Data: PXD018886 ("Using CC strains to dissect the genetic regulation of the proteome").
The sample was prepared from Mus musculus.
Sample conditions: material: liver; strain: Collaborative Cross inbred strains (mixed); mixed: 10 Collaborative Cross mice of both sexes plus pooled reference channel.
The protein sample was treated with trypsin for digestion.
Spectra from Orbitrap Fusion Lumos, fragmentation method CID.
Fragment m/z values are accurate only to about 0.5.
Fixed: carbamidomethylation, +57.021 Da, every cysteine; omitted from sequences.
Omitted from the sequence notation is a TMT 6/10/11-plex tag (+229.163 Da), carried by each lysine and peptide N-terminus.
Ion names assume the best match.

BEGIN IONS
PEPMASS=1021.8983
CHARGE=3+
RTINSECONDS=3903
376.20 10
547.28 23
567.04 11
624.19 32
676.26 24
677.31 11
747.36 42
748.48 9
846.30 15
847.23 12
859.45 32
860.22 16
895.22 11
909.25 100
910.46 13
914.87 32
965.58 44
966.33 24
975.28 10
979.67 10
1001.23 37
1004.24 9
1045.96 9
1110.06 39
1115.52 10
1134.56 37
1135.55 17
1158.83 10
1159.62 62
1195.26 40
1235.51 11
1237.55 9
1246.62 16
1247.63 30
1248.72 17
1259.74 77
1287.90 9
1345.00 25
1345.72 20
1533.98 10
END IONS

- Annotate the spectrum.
    376.20 y1+
  547.28 y3+
  676.26 y4+
  747.36 y5+
  846.30 y6+
  1134.56 y8+
  1247.63 y9+
  966.33 y16++
  1115.52 y19++
  567.04 b6++
  1246.62 b7+
  859.45 b12++
  965.58 b14++
  1045.96 b15++
  1110.06 b16++
  1159.62 b17++
  1287.90 b20++
  1345.00 b21++
  624.19 y9++ or b7++
  909.25 b13++ or y15++
  677.31 y4+ M+1
  748.48 y5+ M+1
  1135.55 y8+ M+1
  1248.72 y9+ M+1

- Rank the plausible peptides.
  KTFPTVNPSTGEVICQVAEGNK
Probability correct: 0.99

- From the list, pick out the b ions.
  b6, b7, b12, b14, b15, b16, b17, b20 and b21.

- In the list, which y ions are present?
  y1, y3, y4, y5, y6, y8, y9, y16 and y19.

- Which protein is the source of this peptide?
  Aldehyde dehydrogenase, mitochondrial (Aldh2, P47738), residues 54 to 75.

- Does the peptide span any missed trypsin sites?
  Missed cleavages: 1; C-terminal to K1.